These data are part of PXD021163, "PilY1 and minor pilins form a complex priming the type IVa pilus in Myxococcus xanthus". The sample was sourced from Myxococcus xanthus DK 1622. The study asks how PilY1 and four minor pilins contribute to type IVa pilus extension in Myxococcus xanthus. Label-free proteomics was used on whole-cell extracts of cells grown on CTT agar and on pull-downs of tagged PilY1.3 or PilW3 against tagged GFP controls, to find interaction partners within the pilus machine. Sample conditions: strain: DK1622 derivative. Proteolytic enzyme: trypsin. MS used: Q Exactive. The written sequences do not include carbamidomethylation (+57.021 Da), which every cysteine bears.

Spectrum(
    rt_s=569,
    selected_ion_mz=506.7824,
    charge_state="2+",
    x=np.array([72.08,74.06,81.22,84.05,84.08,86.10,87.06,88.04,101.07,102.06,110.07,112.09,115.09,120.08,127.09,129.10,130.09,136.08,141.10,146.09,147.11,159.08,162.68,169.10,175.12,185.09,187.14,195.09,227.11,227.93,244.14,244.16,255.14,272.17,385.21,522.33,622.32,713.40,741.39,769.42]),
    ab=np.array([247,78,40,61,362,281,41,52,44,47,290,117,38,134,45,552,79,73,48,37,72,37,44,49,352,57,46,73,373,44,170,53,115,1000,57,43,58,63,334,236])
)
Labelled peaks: 175.12 (y1 +R) | 272.17 (y2 +P) | 769.42 (y7) | 385.21 (y7++) | 244.14 (b2 +SR) | 741.39 (b7) | 255.14 (y2-NH3) | 227.11 (b2-NH3) | 713.40 (a7) | 141.10 (int. PA-CO) | 169.10 (int. PA) | 72.08 (V immonium) | 74.06 (T immonium) | 84.05 (E-H2O immonium) | 102.06 (E immonium) | 112.09 (R-NH3 immonium)
Possible peptides:
- SRPAVTEPR, 90%
Modifications: none | Molecular formula: C42H73N15O14 | Calculated monoisotopic mass: 1011.5461 Da | Matched intensity: 56% | Cleavages seen: 3 of 8 | Protein match: histidine kinase (MXAN_0245, Q1DFP7) | Measured neutral mass: 1011.550 Da | Residues the ladder does not order: S1-R2, P3-E7